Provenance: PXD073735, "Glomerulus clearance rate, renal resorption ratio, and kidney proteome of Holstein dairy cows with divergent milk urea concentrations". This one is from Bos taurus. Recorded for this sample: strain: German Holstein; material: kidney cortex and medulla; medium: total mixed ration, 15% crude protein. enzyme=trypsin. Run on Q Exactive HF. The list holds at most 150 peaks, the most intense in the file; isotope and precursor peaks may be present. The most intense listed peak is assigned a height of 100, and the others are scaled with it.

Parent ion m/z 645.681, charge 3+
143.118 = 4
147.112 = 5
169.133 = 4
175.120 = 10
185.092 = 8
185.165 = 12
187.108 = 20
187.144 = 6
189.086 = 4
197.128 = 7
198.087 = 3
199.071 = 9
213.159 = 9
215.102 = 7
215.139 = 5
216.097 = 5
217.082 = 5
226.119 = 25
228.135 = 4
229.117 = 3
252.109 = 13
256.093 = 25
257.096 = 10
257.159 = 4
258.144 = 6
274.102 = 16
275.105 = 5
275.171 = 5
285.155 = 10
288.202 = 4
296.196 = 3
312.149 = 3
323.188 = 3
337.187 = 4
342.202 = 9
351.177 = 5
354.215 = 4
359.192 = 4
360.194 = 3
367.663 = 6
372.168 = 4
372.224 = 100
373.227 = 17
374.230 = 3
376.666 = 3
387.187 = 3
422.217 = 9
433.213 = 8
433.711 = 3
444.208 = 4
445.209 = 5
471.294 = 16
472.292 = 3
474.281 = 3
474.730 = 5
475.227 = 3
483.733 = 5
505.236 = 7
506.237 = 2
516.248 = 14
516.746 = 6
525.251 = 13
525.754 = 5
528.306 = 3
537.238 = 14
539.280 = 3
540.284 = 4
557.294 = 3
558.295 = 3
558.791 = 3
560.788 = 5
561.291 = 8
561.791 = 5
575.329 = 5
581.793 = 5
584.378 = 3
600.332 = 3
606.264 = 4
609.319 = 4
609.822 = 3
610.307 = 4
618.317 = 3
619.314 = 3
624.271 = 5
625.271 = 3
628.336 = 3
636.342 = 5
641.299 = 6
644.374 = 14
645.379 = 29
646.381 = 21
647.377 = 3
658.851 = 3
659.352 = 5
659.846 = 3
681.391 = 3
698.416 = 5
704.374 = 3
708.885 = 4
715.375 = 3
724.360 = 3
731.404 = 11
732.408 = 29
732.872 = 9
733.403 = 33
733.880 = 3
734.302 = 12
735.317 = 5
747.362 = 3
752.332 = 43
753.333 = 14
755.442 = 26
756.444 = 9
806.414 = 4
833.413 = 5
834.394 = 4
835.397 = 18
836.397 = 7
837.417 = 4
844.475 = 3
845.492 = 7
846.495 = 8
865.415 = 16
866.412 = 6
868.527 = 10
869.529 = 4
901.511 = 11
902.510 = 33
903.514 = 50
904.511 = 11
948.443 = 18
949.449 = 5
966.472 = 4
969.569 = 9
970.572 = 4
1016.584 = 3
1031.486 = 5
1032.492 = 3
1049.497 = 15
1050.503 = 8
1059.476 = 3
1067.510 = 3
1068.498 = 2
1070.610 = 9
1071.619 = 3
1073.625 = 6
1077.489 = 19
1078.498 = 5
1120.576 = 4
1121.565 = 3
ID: HNVADSQITTIGNLVPQK (0.99)
PTMs: none | Molecular formula: C83H139N25O28 | Calculated monoisotopic mass: 1934.0221 Da | Cleavages seen: 16 of 17 | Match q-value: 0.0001 | Source protein: Receptor-type tyrosine-protein phosphatase delta (PTPRD, A0A3Q1LUB1) | Protein positions: 469-486 | Taxon: Bos taurus | Precursor neutral mass: 1934.021 Da
Labelled peaks:
m/z 147.112: y1
m/z 275.171: y2
m/z 372.224: y3
m/z 471.294: y4
m/z 584.378: y5
m/z 698.416: y6
m/z 755.442: y7
m/z 868.527: y8
m/z 969.569: y9
m/z 1070.610: y10
m/z 252.109: b2
m/z 351.177: b3
m/z 422.217: b4
m/z 537.238: b5
m/z 624.271: b6
m/z 752.332: b7
m/z 376.666: b7++
m/z 865.415: b8
m/z 433.213: b8++
m/z 966.472: b9
m/z 483.733: b9++
m/z 1067.510: b10
m/z 619.314: b12++
m/z 732.872: b14++
m/z 257.159: y2-H2O
m/z 258.144: y2-NH3
m/z 354.215: y3-H2O
m/z 681.391: y6-NH3
m/z 606.264: b6-H2O
m/z 735.317: b7-NH3
m/z 367.663: b7-H2O++
m/z 948.443: b9-H2O
m/z 474.730: b9-H2O++
m/z 1049.497: b10-H2O
m/z 525.251: b10-H2O++
m/z 581.793: b11-H2O++
m/z 610.307: b12-H2O++
m/z 724.360: b14-NH3++
m/z 323.188: a3
m/z 837.417: a8
m/z 169.133: internal-VP-CO
m/z 185.165: internal-LV-CO
m/z 187.144: internal-IT-CO
m/z 197.128: internal-VP
m/z 198.087: internal-SQ-H2O
m/z 213.159: internal-LV
m/z 215.139: internal-IT
m/z 216.097: internal-SQ
m/z 226.119: internal-PQ
m/z 228.135: internal-NL
m/z 285.155: internal-NVA
m/z 373.227: y3 isotope
m/z 374.230: y3 2nd isotope
m/z 433.711: b8++ isotope
m/z 475.227: b9-H2O++ isotope
m/z 525.754: b10-H2O++ isotope
m/z 625.271: b6 isotope
m/z 753.333: b7 isotope
m/z 756.444: y7 isotope
m/z 866.412: b8 isotope
m/z 869.529: y8 isotope
m/z 949.449: b9-H2O isotope
m/z 970.572: y9 isotope
m/z 1050.503: b10-H2O isotope
Probably mixed in: DTGLGLSPTASLR, charge 2, m/z 644.35; its peaks: y1 175.120, b2 217.082, b3 274.102, y2 288.202, b4 387.187, b5 444.208, b6 557.294, y6 644.374, y7 731.404, y9 901.511, y11 1071.619